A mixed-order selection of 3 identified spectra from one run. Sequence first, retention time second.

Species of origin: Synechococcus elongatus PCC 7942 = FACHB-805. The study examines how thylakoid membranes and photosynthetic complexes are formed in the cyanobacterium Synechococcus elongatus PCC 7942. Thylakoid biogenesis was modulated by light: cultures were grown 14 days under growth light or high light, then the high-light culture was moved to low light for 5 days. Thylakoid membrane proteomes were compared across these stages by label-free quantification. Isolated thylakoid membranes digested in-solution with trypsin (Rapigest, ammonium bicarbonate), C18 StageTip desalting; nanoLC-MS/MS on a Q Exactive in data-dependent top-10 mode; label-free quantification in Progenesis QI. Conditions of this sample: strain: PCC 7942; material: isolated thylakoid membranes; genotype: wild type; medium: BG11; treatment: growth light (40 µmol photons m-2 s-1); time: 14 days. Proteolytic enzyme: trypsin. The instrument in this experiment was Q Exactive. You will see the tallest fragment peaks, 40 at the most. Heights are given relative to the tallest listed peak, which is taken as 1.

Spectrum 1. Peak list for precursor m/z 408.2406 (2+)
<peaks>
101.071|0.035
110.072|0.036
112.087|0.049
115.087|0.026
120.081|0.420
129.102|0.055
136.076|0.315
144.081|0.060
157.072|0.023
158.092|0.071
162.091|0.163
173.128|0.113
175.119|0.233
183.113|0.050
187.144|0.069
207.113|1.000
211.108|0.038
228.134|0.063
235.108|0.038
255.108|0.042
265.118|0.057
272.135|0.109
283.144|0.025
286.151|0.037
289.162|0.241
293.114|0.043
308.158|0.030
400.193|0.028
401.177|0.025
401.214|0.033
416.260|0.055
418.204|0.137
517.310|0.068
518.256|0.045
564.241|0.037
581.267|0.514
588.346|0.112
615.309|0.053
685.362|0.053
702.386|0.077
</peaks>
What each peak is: Q immonium at 101.071; R-NH3 immonium at 112.087; y1-NH3 at 158.092; y1 at 175.119; b2-NH3 at 211.108; b2 at 228.134; y2-NH3 at 286.151; y3 at 416.260; y4 at 517.310; y5 at 588.346; y6-NH3 at 685.362; y6 at 702.386
Potential peptides:
1. LNATLQR (confidence 0.99)
Recorded at 25.0 min

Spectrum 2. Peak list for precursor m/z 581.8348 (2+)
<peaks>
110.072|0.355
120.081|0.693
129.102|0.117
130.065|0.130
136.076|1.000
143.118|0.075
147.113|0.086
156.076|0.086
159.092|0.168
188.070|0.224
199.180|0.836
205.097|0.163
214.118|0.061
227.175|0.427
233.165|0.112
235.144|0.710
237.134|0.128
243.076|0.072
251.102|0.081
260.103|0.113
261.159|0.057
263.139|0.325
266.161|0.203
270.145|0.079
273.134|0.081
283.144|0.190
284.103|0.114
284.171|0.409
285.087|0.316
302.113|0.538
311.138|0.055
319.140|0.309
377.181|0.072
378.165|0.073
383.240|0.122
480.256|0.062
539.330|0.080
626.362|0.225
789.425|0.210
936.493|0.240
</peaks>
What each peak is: H immonium at 110.072; F immonium at 120.081; y1-H2O at 129.102; Y immonium at 136.076; y1 at 147.113; a2 at 199.180; b2 at 227.175; LF-CO internal at 233.165; VH internal at 237.134; YS internal at 251.102; LF internal at 261.159; y2-H2O at 266.161; FY-CO internal at 283.144; y2 at 284.171; FY internal at 311.138; y3 at 383.240; y5 at 539.330; y6 at 626.362; y7 at 789.425; y8 at 936.493
Potential peptides:
1. ILFYSGVVHK (confidence 0.99)
Recorded at 44.7 min

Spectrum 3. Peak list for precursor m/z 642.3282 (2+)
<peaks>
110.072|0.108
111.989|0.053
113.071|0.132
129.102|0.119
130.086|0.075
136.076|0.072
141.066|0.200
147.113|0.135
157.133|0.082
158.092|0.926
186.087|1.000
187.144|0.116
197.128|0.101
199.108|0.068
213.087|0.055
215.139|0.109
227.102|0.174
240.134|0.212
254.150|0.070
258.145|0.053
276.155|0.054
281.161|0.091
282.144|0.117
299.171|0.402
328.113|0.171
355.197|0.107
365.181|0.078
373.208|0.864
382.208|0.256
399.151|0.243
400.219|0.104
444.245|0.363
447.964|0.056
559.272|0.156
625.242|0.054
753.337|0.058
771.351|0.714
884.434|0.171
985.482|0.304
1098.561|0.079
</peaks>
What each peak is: y1-H2O at 129.102; y1-NH3 at 130.086; y1 at 147.113; a2 at 158.092; b2 at 186.087; IT-CO internal at 187.144; IT-H2O internal at 197.128; PE-CO internal at 199.108; PD internal at 213.087; IT internal at 215.139; PE internal at 227.102; y2-H2O at 258.145; y2 at 276.155; b3-H2O at 281.161; b3-NH3 at 282.144; b3 at 299.171; PDD internal at 328.113; y3-H2O at 355.197; y3 at 373.208; b4-H2O at 382.208; PDDA internal at 399.151; b4 at 400.219; y4 at 444.245; y5 at 559.272; PDDAPE internal at 625.242; y7-H2O at 753.337; y7 at 771.351; y8 at 884.434; y9 at 985.482; y10 at 1098.561
Potential peptides:
1. NAITLPDDAPEK (confidence 0.99)
Recorded at 39.0 min